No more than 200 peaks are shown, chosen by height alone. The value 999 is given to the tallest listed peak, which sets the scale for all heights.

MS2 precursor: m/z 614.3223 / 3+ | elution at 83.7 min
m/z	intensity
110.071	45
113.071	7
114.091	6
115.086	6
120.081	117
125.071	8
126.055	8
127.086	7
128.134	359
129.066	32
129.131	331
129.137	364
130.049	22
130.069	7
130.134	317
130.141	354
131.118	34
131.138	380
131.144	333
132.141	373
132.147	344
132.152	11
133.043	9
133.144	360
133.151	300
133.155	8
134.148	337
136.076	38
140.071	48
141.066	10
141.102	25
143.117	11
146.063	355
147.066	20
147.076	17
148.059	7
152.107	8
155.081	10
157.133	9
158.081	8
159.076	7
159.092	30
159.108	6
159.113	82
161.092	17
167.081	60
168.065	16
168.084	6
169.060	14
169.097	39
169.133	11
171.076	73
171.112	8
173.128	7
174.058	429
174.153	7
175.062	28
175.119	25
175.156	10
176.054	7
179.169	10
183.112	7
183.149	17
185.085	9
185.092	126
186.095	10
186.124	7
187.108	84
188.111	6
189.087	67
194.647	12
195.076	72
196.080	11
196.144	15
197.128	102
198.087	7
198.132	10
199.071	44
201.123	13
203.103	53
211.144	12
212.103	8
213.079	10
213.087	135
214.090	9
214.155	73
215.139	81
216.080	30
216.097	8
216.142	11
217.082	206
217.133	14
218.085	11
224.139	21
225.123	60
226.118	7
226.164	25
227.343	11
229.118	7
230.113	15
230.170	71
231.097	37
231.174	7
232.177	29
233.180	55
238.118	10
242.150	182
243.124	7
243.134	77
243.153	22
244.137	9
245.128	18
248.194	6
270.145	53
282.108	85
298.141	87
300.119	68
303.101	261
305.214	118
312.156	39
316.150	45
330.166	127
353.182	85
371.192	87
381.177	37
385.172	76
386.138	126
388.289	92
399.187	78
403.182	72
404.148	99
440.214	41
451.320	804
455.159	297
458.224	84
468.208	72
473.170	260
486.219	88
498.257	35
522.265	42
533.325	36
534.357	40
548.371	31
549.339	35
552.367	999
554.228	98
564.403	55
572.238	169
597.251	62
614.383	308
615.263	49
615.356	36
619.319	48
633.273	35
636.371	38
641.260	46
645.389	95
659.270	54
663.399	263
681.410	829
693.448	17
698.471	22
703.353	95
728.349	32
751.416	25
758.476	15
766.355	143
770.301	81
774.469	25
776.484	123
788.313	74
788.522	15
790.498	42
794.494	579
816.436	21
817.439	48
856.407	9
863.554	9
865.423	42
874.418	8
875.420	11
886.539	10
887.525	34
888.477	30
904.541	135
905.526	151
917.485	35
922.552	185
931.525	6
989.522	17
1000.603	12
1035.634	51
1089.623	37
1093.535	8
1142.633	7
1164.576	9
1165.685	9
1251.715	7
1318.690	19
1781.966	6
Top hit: (+42.01)-METSVSEIQIETK(+304.21) (prob. 99%)
Modified residues: acetylation on the N-terminus and a TMTpro tag on K13; Formula: C72[13C]7H134N16[15N]2O29S; Monoisotopic mass: 1839.9460 Da; Precursor error: -0.5 ppm; Explained intensity: 74%; Bond coverage: 10 of 12; Species: Rattus norvegicus; Neutral mass: 1839.945 Da
Marked peaks: 128.134 reporter; 129.131 reporter; 129.137 reporter; 130.134 reporter; 130.141 reporter; 131.138 reporter; 131.144 reporter; 132.141 reporter; 132.147 reporter; 132.152 reporter; 133.144 reporter; 133.151 reporter; 133.155 reporter; 134.148 reporter; 146.063 a1; 147.066 a1+i; 159.113 int(SV-CO); 161.092 int(TS-CO); 169.097 int(SV-H2O); 171.076 int(TS-H2O); 174.058 b1; 175.062 b1+i; 187.108 int(SV); 188.111 int(SV)+i; 189.087 int(TS); 199.071 int(SE-H2O); 203.103 int(ET-CO); 213.087 int(ET-H2O); 214.090 int(ET-H2O)+i; 214.155 int(IQ-CO); 215.139 int(EI-CO); 216.142 int(EI-CO)+i; 217.082 int(SE); 218.085 int(SE)+i; 225.123 int(EI-H2O); 226.164 y1(2+); 231.097 int(ET); 242.150 int(IQ); 243.134 int(EI); 243.153 int(IQ)+i; 244.137 int(EI)+i; 298.141 int(VSE-H2O); 303.101 b2; 305.214 tag ion; 312.156 int(SEI-H2O); 316.150 int(VSE); 330.166 int(SEI); 353.182 int(EIQ-H2O); 371.192 int(EIQ); 386.138 b3-H2O; 403.182 int(SVSE); 404.148 b3; 451.320 y1; 458.224 int(SEIQ); 473.170 b4-H2O; 534.357 y2-H2O; 552.367 y2; 572.238 b5-H2O; 659.270 b6-H2O; 663.399 y3-H2O; 681.410 y3; 776.484 y4-H2O; 788.313 b7-H2O; 794.494 y4; 904.541 y5-H2O; 905.526 y5-NH3; 922.552 y5; 1035.634 y6; 1251.715 y8

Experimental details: Derived from Rattus norvegicus. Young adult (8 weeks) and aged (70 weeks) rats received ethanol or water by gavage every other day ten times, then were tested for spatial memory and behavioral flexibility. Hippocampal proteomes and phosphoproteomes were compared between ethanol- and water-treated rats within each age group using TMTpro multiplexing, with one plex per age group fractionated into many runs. Experimental condition: material: hippocampus; time: aged (70 weeks old at start); tmt mix: ethanol gavage and water gavage rats; fraction: 11. The peptides result from digestion with trypsin. Recorded on Q Exactive HF.